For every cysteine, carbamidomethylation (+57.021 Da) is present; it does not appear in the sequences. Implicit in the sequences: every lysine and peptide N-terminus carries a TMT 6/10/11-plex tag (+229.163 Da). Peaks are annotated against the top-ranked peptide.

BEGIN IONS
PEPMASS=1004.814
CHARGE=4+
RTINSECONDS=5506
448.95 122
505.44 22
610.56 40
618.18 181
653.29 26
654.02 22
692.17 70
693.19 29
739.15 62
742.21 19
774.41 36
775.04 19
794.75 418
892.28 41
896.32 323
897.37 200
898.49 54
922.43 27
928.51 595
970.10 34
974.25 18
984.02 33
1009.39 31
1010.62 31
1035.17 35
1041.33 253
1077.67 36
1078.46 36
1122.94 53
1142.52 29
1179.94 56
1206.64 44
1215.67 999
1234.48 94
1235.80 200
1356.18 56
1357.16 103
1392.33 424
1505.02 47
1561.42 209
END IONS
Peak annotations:
y15²⁺ 794.75
y7 896.32
y7 13C 897.37
y11²⁺ 618.18
y7²⁺ 448.95
b23²⁺ 1179.94
b21²⁺ 1122.94
y21²⁺ 1077.67
y8²⁺ 505.44
Interpretation: GPPPSGIATLVSGIAGEEPQRGGAPGQAPGALPGPGLVK, probability 90%
Mods: only the fixed ones; Molecular formula: C173[13C]8H297N47[15N]2O53; Calculated monoisotopic mass: 4015.2260 Da; Explained intensity: 28%; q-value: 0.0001; Observed mass: 4015.227 Da

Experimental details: Organism of origin: Mus musculus. The protein sample was treated with trypsin for digestion. Fragmentation method: CID. Fragments were measured at unit resolution, so match them within 0.5 m/z.